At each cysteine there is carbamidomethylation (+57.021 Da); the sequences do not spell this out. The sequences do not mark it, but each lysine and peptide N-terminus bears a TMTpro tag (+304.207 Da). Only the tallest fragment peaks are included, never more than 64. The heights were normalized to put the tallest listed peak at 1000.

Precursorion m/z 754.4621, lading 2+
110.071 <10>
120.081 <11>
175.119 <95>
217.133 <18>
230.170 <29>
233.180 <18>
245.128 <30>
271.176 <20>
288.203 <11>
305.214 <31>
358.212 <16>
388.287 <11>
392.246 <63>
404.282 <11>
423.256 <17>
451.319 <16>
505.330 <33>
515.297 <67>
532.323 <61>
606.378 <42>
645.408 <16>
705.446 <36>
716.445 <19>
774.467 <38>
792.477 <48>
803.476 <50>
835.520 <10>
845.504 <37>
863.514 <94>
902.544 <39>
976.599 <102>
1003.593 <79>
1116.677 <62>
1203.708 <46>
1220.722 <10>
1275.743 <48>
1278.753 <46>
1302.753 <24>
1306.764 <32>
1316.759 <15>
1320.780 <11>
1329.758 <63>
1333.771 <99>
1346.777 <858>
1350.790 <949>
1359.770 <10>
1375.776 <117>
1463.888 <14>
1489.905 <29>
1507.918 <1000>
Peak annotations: {"y1": 175.119, "y2": 288.203, "y4": 532.323, "y5": 645.408, "y6": 716.445, "y7": 803.476, "y8": 902.544, "y9": 1003.593, "y10": 1116.677, "b1": 392.246, "b2": 505.330, "b3": 606.378, "b4": 705.446, "b5": 792.477, "b6": 863.514, "b7": 976.599, "b9": 1220.722, "y2-NH3": 271.176, "y4-NH3": 515.297, "b5-H2O": 774.467, "b6-H2O": 845.504, "a6": 835.520, "parent": 1507.918, "int LPF": 358.212, "imm. F": 120.081, "whole tag": 305.214}
Sequence: SITVSALPFLR
Reliability: 0.99
Precursor error: +0.1 ppm
Share of listed intensity explained: 45%
Backbone bonds with an ion: 9 of 10
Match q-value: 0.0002
Protein match: RCG46046 (Astn1, A6ID38)
Order not shown by the fragments: P8-F9

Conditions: The biological source of the sample is Rattus norvegicus. Recorded for this sample: material: hippocampus; time: aged (70 weeks old at start); tmt mix: ethanol gavage and water gavage rats; fraction: 21. Proteins were subjected to digestion with trypsin. Instrument = Q Exactive HF.